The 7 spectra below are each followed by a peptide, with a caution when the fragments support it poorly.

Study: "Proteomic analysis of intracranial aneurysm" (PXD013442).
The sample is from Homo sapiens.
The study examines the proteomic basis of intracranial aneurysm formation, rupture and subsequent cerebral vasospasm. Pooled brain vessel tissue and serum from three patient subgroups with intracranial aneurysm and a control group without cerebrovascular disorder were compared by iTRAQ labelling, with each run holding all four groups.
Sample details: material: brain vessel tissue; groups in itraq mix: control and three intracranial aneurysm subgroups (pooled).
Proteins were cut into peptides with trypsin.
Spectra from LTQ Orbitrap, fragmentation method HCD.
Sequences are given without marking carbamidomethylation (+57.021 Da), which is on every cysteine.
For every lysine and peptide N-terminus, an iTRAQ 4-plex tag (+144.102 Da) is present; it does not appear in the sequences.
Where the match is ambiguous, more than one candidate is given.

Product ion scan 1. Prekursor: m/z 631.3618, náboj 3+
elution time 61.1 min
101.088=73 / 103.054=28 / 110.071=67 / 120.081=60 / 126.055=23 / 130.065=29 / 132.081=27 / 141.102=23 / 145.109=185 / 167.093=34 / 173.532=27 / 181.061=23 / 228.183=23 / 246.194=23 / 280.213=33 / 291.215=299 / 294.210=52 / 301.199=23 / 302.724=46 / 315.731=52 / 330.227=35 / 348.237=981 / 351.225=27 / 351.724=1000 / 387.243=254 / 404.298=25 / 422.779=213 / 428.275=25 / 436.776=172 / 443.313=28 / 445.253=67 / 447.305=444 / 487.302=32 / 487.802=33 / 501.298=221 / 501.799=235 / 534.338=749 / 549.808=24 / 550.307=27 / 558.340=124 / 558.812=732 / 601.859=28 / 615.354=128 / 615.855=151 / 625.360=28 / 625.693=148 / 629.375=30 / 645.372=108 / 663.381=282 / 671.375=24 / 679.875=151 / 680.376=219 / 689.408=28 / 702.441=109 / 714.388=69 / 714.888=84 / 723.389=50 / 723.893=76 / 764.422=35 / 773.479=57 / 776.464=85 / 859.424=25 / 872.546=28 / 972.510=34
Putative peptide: LGKDAVEDLESVGK 99%
Calculated monoisotopic mass: 1891.0628 Da
Precursor error: +0.4 ppm
Bonds covered: 11 of 13
Ion assignments:
101.088=73 (unknown) / 103.054=28 (unknown) / 110.071=67 (unknown) / 120.081=60 (unknown) / 126.055=23 (unknown) / 130.065=29 (unknown) / 132.081=27 (unknown) / 141.102=23 (unknown) / 145.109=185 (whole tag) / 167.093=34 (unknown) / 173.532=27 (unknown) / 181.061=23 (unknown) / 228.183=23 (unknown) / 246.194=23 (unknown) / 280.213=33 (unknown) / 291.215=299 (y1) / 294.210=52 (b3++) / 301.199=23 (unknown) / 302.724=46 (unknown) / 315.731=52 (unknown) / 330.227=35 (y2-H2O) / 348.237=981 (y2) / 351.225=27 (unknown) / 351.724=1000 (b4++) / 387.243=254 (b5++) / 404.298=25 (unknown) / 422.779=213 (unknown) / 428.275=25 (unknown) / 436.776=172 (b6++) / 443.313=28 (unknown) / 445.253=67 (GKD internal) / 447.305=444 (y3) / 487.302=32 (unknown) / 487.802=33 (unknown) / 501.298=221 (b7++) / 501.799=235 (b7++ isotope) / 534.338=749 (y4) / 549.808=24 (b8-H2O++) / 550.307=27 (b8-H2O++ isotope) / 558.340=124 (KDAV internal) / 558.812=732 (b8++) / 601.859=28 (unknown) / 615.354=128 (b9++) / 615.855=151 (b9++ isotope) / 625.360=28 (parent-H2O+++) / 625.693=148 (parent-NH3+++) / 629.375=30 (unknown) / 645.372=108 (y5-H2O) / 663.381=282 (y5) / 671.375=24 (unknown) / 679.875=151 (b10++) / 680.376=219 (b10++ isotope) / 689.408=28 (unknown) / 702.441=109 (b4) / 714.388=69 (b11-H2O++) / 714.888=84 (b11-H2O++ isotope) / 723.389=50 (b11++) / 723.893=76 (b11++ isotope) / 764.422=35 (unknown) / 773.479=57 (b5) / 776.464=85 (y6) / 859.424=25 (unknown) / 872.546=28 (b6) / 972.510=34 (unknown)

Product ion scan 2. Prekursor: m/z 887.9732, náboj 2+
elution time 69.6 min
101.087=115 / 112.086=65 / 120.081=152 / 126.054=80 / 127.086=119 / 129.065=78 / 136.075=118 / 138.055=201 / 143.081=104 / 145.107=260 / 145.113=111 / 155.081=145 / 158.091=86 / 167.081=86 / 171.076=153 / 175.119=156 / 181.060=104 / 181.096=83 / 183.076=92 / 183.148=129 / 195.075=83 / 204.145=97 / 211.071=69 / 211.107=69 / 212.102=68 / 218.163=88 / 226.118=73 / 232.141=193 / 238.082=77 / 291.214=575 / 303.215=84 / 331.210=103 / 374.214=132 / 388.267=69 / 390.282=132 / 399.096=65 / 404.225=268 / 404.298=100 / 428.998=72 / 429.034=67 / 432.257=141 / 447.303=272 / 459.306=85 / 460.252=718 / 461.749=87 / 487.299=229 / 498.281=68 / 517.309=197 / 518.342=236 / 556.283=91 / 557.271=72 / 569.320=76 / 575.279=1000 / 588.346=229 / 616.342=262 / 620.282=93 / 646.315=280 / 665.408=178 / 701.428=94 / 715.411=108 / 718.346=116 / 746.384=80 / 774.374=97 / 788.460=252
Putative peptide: TLQEVTQLSQEAQR 90%
Calculated monoisotopic mass: 1773.9343 Da
Precursor error: -1.4 ppm
Bonds covered: 6 of 13
Ion assignments:
101.087=115 (unknown) / 112.086=65 (imm(R-NH3)) / 120.081=152 (unknown) / 126.054=80 (unknown) / 127.086=119 (unknown) / 129.065=78 (unknown) / 136.075=118 (unknown) / 138.055=201 (unknown) / 143.081=104 (unknown) / 145.107=260 (whole tag) / 145.113=111 (unknown) / 155.081=145 (unknown) / 158.091=86 (y1-NH3) / 167.081=86 (unknown) / 171.076=153 (unknown) / 175.119=156 (y1) / 181.060=104 (unknown) / 181.096=83 (unknown) / 183.076=92 (unknown) / 183.148=129 (unknown) / 195.075=83 (unknown) / 204.145=97 (unknown) / 211.071=69 (unknown) / 211.107=69 (unknown) / 212.102=68 (unknown) / 218.163=88 (a1) / 226.118=73 (unknown) / 232.141=193 (unknown) / 238.082=77 (unknown) / 291.214=575 (unknown) / 303.215=84 (unknown) / 331.210=103 (unknown) / 374.214=132 (y3) / 388.267=69 (unknown) / 390.282=132 (unknown) / 399.096=65 (unknown) / 404.225=268 (unknown) / 404.298=100 (unknown) / 428.998=72 (unknown) / 429.034=67 (unknown) / 432.257=141 (unknown) / 447.303=272 (unknown) / 459.306=85 (a3) / 460.252=718 (unknown) / 461.749=87 (unknown) / 487.299=229 (b3) / 498.281=68 (unknown) / 517.309=197 (unknown) / 518.342=236 (unknown) / 556.283=91 (unknown) / 557.271=72 (unknown) / 569.320=76 (unknown) / 575.279=1000 (unknown) / 588.346=229 (a4) / 616.342=262 (b4) / 620.282=93 (unknown) / 646.315=280 (unknown) / 665.408=178 (unknown) / 701.428=94 (unknown) / 715.411=108 (b5) / 718.346=116 (y6) / 746.384=80 (unknown) / 774.374=97 (unknown) / 788.460=252 (unknown)

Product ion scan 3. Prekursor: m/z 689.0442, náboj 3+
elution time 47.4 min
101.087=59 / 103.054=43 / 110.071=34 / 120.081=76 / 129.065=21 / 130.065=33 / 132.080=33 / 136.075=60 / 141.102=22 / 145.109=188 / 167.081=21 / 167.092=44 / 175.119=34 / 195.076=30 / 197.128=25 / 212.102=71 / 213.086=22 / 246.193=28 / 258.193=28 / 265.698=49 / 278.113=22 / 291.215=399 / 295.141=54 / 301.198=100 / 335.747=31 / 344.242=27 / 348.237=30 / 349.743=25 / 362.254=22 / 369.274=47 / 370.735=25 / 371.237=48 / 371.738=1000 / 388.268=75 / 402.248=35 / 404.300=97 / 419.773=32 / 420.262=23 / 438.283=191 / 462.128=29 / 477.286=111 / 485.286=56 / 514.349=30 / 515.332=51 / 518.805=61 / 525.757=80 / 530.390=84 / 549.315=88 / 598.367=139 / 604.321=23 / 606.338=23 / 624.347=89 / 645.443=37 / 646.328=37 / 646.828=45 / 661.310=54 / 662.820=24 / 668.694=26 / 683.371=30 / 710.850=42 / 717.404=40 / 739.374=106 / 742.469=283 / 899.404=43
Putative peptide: DEEKMELQEIQLK 45%; alternatively DEEKMEIQEIQLK 45%
Mass alone cannot separate the I and L versions.
Ion assignments, taking the likeliest candidate:
101.087=59 (unknown) / 103.054=43 (unknown) / 110.071=34 (unknown) / 120.081=76 (unknown) / 129.065=21 (unknown) / 130.065=33 (unknown) / 132.080=33 (unknown) / 136.075=60 (unknown) / 141.102=22 (unknown) / 145.109=188 (whole tag) / 167.081=21 (unknown) / 167.092=44 (unknown) / 175.119=34 (unknown) / 195.076=30 (unknown) / 197.128=25 (unknown) / 212.102=71 (unknown) / 213.086=22 (unknown) / 246.193=28 (unknown) / 258.193=28 (unknown) / 265.698=49 (unknown) / 278.113=22 (unknown) / 291.215=399 (y1) / 295.141=54 (unknown) / 301.198=100 (unknown) / 335.747=31 (unknown) / 344.242=27 (unknown) / 348.237=30 (unknown) / 349.743=25 (unknown) / 362.254=22 (unknown) / 369.274=47 (unknown) / 370.735=25 (unknown) / 371.237=48 (unknown) / 371.738=1000 (unknown) / 388.268=75 (unknown) / 402.248=35 (unknown) / 404.300=97 (y2) / 419.773=32 (unknown) / 420.262=23 (unknown) / 438.283=191 (unknown) / 462.128=29 (unknown) / 477.286=111 (unknown) / 485.286=56 (unknown) / 514.349=30 (y3-H2O) / 515.332=51 (y3-NH3) / 518.805=61 (unknown) / 525.757=80 (b6++) / 530.390=84 (unknown) / 549.315=88 (unknown) / 598.367=139 (unknown) / 604.321=23 (unknown) / 606.338=23 (unknown) / 624.347=89 (unknown) / 645.443=37 (y4) / 646.328=37 (b8++) / 646.828=45 (b8++ isotope) / 661.310=54 (unknown) / 662.820=24 (unknown) / 668.694=26 (unknown) / 683.371=30 (parent-NH3+++) / 710.850=42 (b9++) / 717.404=40 (unknown) / 739.374=106 (unknown) / 742.469=283 (unknown) / 899.404=43 (unknown)

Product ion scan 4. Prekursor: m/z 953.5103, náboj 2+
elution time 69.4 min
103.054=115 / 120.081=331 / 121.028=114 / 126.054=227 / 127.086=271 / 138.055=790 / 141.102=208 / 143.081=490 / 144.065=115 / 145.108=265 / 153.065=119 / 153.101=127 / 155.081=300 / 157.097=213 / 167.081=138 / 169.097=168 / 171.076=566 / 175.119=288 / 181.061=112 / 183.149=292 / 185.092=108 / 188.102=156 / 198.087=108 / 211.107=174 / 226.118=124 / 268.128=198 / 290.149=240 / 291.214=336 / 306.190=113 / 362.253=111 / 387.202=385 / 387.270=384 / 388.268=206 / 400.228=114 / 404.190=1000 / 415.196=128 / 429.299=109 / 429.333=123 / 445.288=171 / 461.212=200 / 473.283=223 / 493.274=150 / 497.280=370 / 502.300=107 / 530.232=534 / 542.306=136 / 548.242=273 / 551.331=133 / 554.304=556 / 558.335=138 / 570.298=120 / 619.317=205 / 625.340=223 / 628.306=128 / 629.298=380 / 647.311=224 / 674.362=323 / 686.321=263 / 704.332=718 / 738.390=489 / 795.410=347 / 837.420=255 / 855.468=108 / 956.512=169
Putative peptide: ISQSNYIPTQQDVLR 90%
Calculated monoisotopic mass: 1905.0078 Da
Precursor error: -0.9 ppm
Bonds covered: 7 of 14
Ion assignments:
103.054=115 (unknown) / 120.081=331 (unknown) / 121.028=114 (unknown) / 126.054=227 (unknown) / 127.086=271 (unknown) / 138.055=790 (unknown) / 141.102=208 (unknown) / 143.081=490 (unknown) / 144.065=115 (unknown) / 145.108=265 (whole tag) / 153.065=119 (unknown) / 153.101=127 (unknown) / 155.081=300 (unknown) / 157.097=213 (unknown) / 167.081=138 (unknown) / 169.097=168 (unknown) / 171.076=566 (unknown) / 175.119=288 (y1) / 181.061=112 (unknown) / 183.149=292 (unknown) / 185.092=108 (unknown) / 188.102=156 (unknown) / 198.087=108 (unknown) / 211.107=174 (unknown) / 226.118=124 (unknown) / 268.128=198 (unknown) / 290.149=240 (unknown) / 291.214=336 (unknown) / 306.190=113 (unknown) / 362.253=111 (unknown) / 387.202=385 (unknown) / 387.270=384 (y3) / 388.268=206 (unknown) / 400.228=114 (unknown) / 404.190=1000 (unknown) / 415.196=128 (unknown) / 429.299=109 (unknown) / 429.333=123 (unknown) / 445.288=171 (a3) / 461.212=200 (unknown) / 473.283=223 (b3) / 493.274=150 (unknown) / 497.280=370 (unknown) / 502.300=107 (y4) / 530.232=534 (unknown) / 542.306=136 (b4-H2O) / 548.242=273 (unknown) / 551.331=133 (unknown) / 554.304=556 (unknown) / 558.335=138 (unknown) / 570.298=120 (unknown) / 619.317=205 (unknown) / 625.340=223 (unknown) / 628.306=128 (unknown) / 629.298=380 (unknown) / 647.311=224 (unknown) / 674.362=323 (b5) / 686.321=263 (unknown) / 704.332=718 (unknown) / 738.390=489 (unknown) / 795.410=347 (unknown) / 837.420=255 (b6) / 855.468=108 (unknown) / 956.512=169 (y8)

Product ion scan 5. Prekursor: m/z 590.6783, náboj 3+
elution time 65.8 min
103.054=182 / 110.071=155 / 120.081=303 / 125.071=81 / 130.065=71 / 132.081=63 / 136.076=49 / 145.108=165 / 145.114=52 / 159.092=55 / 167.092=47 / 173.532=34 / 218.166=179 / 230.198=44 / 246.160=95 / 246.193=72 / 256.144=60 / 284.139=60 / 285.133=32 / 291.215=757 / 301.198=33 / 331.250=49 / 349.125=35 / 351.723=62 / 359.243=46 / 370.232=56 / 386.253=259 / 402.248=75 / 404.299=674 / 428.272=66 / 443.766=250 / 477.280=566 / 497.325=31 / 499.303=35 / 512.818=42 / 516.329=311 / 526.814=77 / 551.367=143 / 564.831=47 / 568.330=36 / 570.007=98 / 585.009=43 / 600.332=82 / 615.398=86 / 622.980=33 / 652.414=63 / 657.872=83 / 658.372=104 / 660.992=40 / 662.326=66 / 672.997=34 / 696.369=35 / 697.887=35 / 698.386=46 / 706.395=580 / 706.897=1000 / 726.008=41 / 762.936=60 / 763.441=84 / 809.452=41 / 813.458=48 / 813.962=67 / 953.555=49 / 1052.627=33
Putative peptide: TIPWLEDRVPQK 99%
Calculated monoisotopic mass: 1769.0079 Da
Precursor error: +2.9 ppm
Bonds covered: 9 of 11
Ion assignments:
103.054=182 (unknown) / 110.071=155 (unknown) / 120.081=303 (unknown) / 125.071=81 (unknown) / 130.065=71 (unknown) / 132.081=63 (unknown) / 136.076=49 (unknown) / 145.108=165 (whole tag) / 145.114=52 (unknown) / 159.092=55 (imm(W)) / 167.092=47 (unknown) / 173.532=34 (unknown) / 218.166=179 (a1) / 230.198=44 (unknown) / 246.160=95 (b1) / 246.193=72 (unknown) / 256.144=60 (unknown) / 284.139=60 (unknown) / 285.133=32 (unknown) / 291.215=757 (y1) / 301.198=33 (unknown) / 331.250=49 (a2) / 349.125=35 (unknown) / 351.723=62 (unknown) / 359.243=46 (b2) / 370.232=56 (unknown) / 386.253=259 (y5++) / 402.248=75 (y2-NH3) / 404.299=674 (unknown) / 428.272=66 (unknown) / 443.766=250 (y6++) / 477.280=566 (unknown) / 497.325=31 (unknown) / 499.303=35 (y3-NH3) / 512.818=42 (unknown) / 516.329=311 (y3) / 526.814=77 (unknown) / 551.367=143 (unknown) / 564.831=47 (y8++) / 568.330=36 (unknown) / 570.007=98 (unknown) / 585.009=43 (parent-NH3+++) / 600.332=82 (unknown) / 615.398=86 (y4) / 622.980=33 (unknown) / 652.414=63 (unknown) / 657.872=83 (y9++) / 658.372=104 (y9++ isotope) / 660.992=40 (unknown) / 662.326=66 (unknown) / 672.997=34 (unknown) / 696.369=35 (unknown) / 697.887=35 (y10-NH3++) / 698.386=46 (y10-NH3++ isotope) / 706.395=580 (y10++) / 706.897=1000 (unknown) / 726.008=41 (unknown) / 762.936=60 (y11++) / 763.441=84 (y11++ isotope) / 809.452=41 (unknown) / 813.458=48 (unknown) / 813.962=67 (unknown) / 953.555=49 (unknown) / 1052.627=33 (unknown)

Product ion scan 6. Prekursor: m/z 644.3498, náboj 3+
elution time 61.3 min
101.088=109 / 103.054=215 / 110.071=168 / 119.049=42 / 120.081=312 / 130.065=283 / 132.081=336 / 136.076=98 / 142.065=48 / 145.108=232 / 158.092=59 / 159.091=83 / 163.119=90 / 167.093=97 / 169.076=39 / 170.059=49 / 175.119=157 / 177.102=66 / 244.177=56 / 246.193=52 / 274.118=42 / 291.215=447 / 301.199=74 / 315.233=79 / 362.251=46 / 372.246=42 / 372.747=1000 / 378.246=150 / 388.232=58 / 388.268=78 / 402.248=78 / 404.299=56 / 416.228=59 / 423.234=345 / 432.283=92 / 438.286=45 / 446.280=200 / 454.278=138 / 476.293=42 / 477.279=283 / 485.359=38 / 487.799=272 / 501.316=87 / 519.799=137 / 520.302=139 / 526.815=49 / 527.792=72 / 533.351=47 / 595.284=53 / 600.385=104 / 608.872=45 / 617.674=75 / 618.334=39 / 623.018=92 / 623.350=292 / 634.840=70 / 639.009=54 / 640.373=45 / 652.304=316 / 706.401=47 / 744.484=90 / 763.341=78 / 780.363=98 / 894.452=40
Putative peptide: VIKDFM[Oxidation]IQGGDFTR 99%
Calculated monoisotopic mass: 1930.0226 Da
Precursor error: +2.6 ppm
Bonds covered: 10 of 13
Ion assignments:
101.088=109 (unknown) / 103.054=215 (unknown) / 110.071=168 (unknown) / 119.049=42 (unknown) / 120.081=312 (imm(F)) / 130.065=283 (unknown) / 132.081=336 (unknown) / 136.076=98 (unknown) / 142.065=48 (unknown) / 145.108=232 (whole tag) / 158.092=59 (y1-NH3) / 159.091=83 (unknown) / 163.119=90 (unknown) / 167.093=97 (unknown) / 169.076=39 (unknown) / 170.059=49 (unknown) / 175.119=157 (y1) / 177.102=66 (unknown) / 244.177=56 (b1) / 246.193=52 (unknown) / 274.118=42 (unknown) / 291.215=447 (unknown) / 301.199=74 (unknown) / 315.233=79 (b3++) / 362.251=46 (unknown) / 372.246=42 (unknown) / 372.747=1000 (b4++) / 378.246=150 (unknown) / 388.232=58 (unknown) / 388.268=78 (unknown) / 402.248=78 (unknown) / 404.299=56 (unknown) / 416.228=59 (unknown) / 423.234=345 (y3) / 432.283=92 (unknown) / 438.286=45 (unknown) / 446.280=200 (b5++) / 454.278=138 (unknown) / 476.293=42 (unknown) / 477.279=283 (unknown) / 485.359=38 (unknown) / 487.799=272 (unknown) / 501.316=87 (IKD internal) / 519.799=137 (b6++) / 520.302=139 (b6++ isotope) / 526.815=49 (unknown) / 527.792=72 (unknown) / 533.351=47 (unknown) / 595.284=53 (y5) / 600.385=104 (unknown) / 608.872=45 (unknown) / 617.674=75 (unknown) / 618.334=39 (unknown) / 623.018=92 (parent-CH4SO+++) / 623.350=292 (unknown) / 634.840=70 (unknown) / 639.009=54 (unknown) / 640.373=45 (b8++) / 652.304=316 (y6) / 706.401=47 (unknown) / 744.484=90 (b4) / 763.341=78 (y7-NH3) / 780.363=98 (y7) / 894.452=40 (unknown)

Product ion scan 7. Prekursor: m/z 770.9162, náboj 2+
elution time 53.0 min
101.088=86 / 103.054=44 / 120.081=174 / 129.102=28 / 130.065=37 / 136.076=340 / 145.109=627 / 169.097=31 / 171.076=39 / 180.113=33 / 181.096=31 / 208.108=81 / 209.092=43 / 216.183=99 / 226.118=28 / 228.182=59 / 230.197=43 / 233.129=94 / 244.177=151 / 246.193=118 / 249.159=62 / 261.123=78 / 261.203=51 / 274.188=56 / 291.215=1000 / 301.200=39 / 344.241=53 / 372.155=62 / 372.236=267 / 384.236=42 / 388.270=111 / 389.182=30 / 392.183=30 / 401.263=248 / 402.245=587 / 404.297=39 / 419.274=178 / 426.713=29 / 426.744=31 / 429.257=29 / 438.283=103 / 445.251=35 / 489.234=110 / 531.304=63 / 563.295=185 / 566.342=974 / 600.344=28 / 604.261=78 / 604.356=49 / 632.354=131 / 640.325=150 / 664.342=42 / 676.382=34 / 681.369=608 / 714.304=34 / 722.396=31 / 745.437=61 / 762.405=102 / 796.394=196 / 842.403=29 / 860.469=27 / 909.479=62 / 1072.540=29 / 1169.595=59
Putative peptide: VQPYLDDFQK 99%
Calculated monoisotopic mass: 1539.8177 Da
Precursor error: +0.1 ppm
Bonds covered: 9 of 9
Ion assignments:
101.088=86 (unknown) / 103.054=44 (unknown) / 120.081=174 (imm(F)) / 129.102=28 (unknown) / 130.065=37 (unknown) / 136.076=340 (imm(Y)) / 145.109=627 (whole tag) / 169.097=31 (unknown) / 171.076=39 (unknown) / 180.113=33 (unknown) / 181.096=31 (unknown) / 208.108=81 (unknown) / 209.092=43 (unknown) / 216.183=99 (a1) / 226.118=28 (QP internal) / 228.182=59 (unknown) / 230.197=43 (unknown) / 233.129=94 (PY-CO internal) / 244.177=151 (b1) / 246.193=118 (unknown) / 249.159=62 (unknown) / 261.123=78 (PY internal) / 261.203=51 (unknown) / 274.188=56 (y1-NH3) / 291.215=1000 (y1) / 301.200=39 (unknown) / 344.241=53 (a2) / 372.155=62 (unknown) / 372.236=267 (b2) / 384.236=42 (unknown) / 388.270=111 (unknown) / 389.182=30 (QPY internal) / 392.183=30 (YLD internal) / 401.263=248 (y2-H2O) / 402.245=587 (y2-NH3) / 404.297=39 (unknown) / 419.274=178 (y2) / 426.713=29 (unknown) / 426.744=31 (unknown) / 429.257=29 (unknown) / 438.283=103 (unknown) / 445.251=35 (unknown) / 489.234=110 (PYLD internal) / 531.304=63 (unknown) / 563.295=185 (unknown) / 566.342=974 (y3) / 600.344=28 (unknown) / 604.261=78 (PYLDD internal) / 604.356=49 (a4) / 632.354=131 (b4) / 640.325=150 (y9-H2O++) / 664.342=42 (y4-NH3) / 676.382=34 (unknown) / 681.369=608 (y4) / 714.304=34 (unknown) / 722.396=31 (unknown) / 745.437=61 (b5) / 762.405=102 (parent-NH3++) / 796.394=196 (y5) / 842.403=29 (unknown) / 860.469=27 (b6) / 909.479=62 (y6) / 1072.540=29 (y7) / 1169.595=59 (y8)